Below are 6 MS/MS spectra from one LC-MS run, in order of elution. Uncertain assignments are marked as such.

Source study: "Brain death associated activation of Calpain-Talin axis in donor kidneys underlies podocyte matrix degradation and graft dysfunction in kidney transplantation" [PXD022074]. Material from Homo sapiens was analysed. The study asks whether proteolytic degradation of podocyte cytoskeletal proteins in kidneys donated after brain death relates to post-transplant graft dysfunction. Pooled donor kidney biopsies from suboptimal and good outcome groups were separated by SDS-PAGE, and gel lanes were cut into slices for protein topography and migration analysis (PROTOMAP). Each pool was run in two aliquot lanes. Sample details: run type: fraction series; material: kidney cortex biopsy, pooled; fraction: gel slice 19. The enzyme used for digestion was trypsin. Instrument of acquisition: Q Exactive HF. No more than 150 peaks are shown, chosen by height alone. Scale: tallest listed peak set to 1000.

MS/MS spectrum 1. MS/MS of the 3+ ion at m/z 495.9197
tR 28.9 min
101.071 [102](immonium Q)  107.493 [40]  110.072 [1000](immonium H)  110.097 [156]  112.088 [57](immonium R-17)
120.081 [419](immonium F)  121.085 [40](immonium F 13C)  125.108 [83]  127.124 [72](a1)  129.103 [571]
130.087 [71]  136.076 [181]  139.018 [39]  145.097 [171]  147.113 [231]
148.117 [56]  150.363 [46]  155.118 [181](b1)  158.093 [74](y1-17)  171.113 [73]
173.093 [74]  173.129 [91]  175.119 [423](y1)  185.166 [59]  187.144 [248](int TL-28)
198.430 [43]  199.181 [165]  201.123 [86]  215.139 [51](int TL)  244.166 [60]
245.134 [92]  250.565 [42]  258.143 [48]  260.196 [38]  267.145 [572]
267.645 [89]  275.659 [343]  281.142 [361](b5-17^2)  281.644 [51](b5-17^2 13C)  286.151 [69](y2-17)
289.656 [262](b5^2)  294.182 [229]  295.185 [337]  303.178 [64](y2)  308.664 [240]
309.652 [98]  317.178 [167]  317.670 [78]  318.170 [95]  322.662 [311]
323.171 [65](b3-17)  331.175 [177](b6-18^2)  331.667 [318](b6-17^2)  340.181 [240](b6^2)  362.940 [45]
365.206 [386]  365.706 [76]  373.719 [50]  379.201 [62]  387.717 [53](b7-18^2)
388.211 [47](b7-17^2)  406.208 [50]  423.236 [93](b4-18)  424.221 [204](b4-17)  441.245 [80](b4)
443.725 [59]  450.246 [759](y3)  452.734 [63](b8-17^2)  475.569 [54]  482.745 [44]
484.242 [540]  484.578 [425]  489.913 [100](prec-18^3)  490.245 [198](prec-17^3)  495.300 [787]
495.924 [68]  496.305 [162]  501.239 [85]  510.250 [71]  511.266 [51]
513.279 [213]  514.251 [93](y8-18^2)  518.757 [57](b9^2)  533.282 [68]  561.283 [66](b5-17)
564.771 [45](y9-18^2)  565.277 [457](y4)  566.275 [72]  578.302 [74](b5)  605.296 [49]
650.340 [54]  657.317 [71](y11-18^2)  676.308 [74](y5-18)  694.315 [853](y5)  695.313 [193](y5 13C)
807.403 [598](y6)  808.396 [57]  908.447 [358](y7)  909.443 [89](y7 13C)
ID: (+26)-KGQTHTLEDFQR [probable]
Order taken from the database: G2-T4

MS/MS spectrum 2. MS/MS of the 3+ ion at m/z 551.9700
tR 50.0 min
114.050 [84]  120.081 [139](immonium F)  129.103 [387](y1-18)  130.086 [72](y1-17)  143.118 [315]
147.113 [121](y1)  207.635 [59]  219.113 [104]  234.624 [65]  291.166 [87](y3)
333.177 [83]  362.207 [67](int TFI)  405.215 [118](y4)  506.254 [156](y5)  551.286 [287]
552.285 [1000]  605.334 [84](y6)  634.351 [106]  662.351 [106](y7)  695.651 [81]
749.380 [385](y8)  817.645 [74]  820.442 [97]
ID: MKTFIIGISGVTNSGK isolated at M+1 [probable]
Order taken from the database: M1-I8, S14-G15

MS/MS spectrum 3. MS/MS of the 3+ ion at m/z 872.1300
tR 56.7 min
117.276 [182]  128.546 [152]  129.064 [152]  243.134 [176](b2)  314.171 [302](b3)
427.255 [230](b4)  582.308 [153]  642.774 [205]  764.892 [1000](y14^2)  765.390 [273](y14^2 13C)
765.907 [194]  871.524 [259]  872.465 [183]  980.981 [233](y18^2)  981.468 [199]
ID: ELAILLGM(ox)LDPAEKDEKGMPVTAR isolated at M+1 [possible]

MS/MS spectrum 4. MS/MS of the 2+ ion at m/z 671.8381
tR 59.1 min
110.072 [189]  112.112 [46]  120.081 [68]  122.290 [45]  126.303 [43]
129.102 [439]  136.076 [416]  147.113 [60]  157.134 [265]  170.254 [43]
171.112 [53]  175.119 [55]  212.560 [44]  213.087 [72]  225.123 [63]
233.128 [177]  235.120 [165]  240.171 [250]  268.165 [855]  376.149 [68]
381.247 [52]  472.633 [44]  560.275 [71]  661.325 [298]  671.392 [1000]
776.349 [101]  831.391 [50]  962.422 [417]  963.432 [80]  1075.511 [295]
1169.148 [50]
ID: unknown

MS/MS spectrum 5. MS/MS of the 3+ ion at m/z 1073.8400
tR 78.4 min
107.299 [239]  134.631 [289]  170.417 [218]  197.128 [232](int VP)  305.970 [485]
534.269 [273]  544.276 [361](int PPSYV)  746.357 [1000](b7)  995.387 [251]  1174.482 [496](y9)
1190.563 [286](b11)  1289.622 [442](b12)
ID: HSGGFIFPPSYVPVVMSELTDQM(ox)TFMER isolated at M+1 [unlikely]; HSGGFIFPPSYVPVVMSELTDQMTFM(ox)ER isolated at M+1 [unlikely]
These differ only in where the modification sits.

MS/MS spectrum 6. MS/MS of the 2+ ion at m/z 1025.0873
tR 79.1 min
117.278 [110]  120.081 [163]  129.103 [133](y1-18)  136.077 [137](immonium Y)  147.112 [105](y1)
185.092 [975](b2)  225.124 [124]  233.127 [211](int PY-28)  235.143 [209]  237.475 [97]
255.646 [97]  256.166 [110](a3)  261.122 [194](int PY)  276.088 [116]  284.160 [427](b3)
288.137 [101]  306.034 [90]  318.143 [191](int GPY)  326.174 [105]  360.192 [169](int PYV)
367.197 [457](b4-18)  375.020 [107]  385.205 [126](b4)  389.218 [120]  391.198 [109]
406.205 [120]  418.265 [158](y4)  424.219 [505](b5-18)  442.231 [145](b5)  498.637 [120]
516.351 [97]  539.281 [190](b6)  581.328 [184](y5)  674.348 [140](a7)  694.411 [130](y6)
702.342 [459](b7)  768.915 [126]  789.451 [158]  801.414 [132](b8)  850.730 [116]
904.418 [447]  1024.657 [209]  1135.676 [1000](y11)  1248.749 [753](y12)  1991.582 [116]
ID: (+26)-TGVTGPYVLGTGLILYALSK [probable]
Order taken from the database: T1-G2, G10-I14, A17-S19